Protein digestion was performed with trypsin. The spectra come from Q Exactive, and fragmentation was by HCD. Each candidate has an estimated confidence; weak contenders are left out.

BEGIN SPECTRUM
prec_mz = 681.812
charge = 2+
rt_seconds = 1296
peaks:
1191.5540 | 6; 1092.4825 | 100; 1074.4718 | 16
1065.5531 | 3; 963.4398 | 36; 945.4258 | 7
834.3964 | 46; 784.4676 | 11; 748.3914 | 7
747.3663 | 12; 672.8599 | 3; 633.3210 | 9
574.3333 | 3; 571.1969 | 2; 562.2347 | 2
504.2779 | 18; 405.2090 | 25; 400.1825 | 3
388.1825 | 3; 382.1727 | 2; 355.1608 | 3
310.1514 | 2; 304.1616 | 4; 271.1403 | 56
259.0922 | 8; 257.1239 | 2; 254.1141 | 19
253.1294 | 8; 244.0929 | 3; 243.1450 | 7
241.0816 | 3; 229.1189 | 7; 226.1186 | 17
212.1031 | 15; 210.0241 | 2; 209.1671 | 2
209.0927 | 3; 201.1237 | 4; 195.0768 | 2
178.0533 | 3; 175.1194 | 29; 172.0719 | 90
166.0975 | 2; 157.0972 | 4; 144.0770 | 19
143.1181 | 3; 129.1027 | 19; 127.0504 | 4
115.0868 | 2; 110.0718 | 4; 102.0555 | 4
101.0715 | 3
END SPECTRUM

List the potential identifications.
* NGVEESNEVTER	0.99

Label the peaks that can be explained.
[(175.1194, "y1"), (304.1616, "y2"), (405.2090, "y3"), (504.2779, "y4"), (633.3210, "y5"), (747.3663, "y6"), (834.3964, "y7"), (963.4398, "y8"), (1092.4825, "y9"), (1191.5540, "y10"), (172.0719, "b2"), (271.1403, "b3"), (400.1825, "b4"), (388.1825, "y3-NH3"), (945.4258, "y8-H2O"), (1074.4718, "y9-H2O"), (253.1294, "b3-H2O"), (254.1141, "b3-NH3"), (382.1727, "b4-H2O"), (144.0770, "a2"), (243.1450, "a3"), (129.1027, "internal GV-CO"), (157.0972, "internal GV"), (201.1237, "internal VT"), (229.1189, "internal VE"), (241.0816, "internal EE-H2O"), (244.0929, "internal NE"), (259.0922, "internal EE"), (102.0555, "imm E")]

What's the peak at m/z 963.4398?
It is y8 at m/z 963.4398: the last 8 residues (ESNEVTER), charge 1+.

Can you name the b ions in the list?
b2, b3 and b4.

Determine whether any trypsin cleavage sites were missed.
Missed sites: 0.

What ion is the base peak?
That peak, m/z 1092.4825, is y9: the last 9 residues (EESNEVTER), charge 1+.